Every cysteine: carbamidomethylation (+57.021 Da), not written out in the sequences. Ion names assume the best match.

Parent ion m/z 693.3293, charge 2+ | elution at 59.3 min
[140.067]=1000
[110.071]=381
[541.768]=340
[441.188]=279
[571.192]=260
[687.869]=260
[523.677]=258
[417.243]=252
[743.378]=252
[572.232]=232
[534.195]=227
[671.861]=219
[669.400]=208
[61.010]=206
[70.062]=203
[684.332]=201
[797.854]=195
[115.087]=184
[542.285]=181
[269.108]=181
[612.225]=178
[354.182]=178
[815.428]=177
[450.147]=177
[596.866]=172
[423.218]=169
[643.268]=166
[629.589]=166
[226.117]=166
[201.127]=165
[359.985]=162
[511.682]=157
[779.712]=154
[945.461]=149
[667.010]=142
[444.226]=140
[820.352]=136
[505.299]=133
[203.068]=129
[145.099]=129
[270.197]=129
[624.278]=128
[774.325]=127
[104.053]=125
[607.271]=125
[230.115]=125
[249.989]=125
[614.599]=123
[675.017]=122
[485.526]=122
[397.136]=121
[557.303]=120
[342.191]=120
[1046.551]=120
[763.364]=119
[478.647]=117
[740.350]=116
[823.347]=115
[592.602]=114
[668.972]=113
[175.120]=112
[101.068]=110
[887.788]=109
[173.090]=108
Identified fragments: y1+ +R at 175.120; y4+ +GPD at 444.226; y5+ +L at 557.303; y6+ +W at 743.378; y8+ +MA at 945.461; y9++ +H at 541.768; b2+ +TA at 173.090; b4+ +MH at 441.188; b5+ +M at 572.232; b6+ +A at 643.268; a2+ at 145.099; prec-H2O++ at 684.332; immonium P at 70.062; immonium M at 104.053; immonium H at 110.071
Sequence: TAMHMAWLGPDR [very strong, 99%]
Modifications: none | Molecular formula: C60H92N18O16S2 | Precursor error: +4.4 ppm | Explained intensity: 25% | Protein: Glycine dehydrogenase (gcvP1, I3R783) | Location: 345-356 | Protein's organism: Haloferax mediterranei | Precursor neutral mass: 1384.644 Da

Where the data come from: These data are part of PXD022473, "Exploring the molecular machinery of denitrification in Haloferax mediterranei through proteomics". The analysed material came from Haloferax mediterranei ATCC 33500. The sample: strain: R-4 (ATCC 33500); material: membrane fraction (detergent micelles); genotype: wild type; treatment: anaerobic with 50 mM nitrate (denitrifying); time: 6 days anaerobic incubation; medium: 20% salt water with 0.5% yeast extract; extract: Triton X-100 solubilised membrane proteins; method: reversed-phase peptide LC, positive ESI QTOF, Auto MS/MS. enzyme=trypsin. Fragmentation type: CID.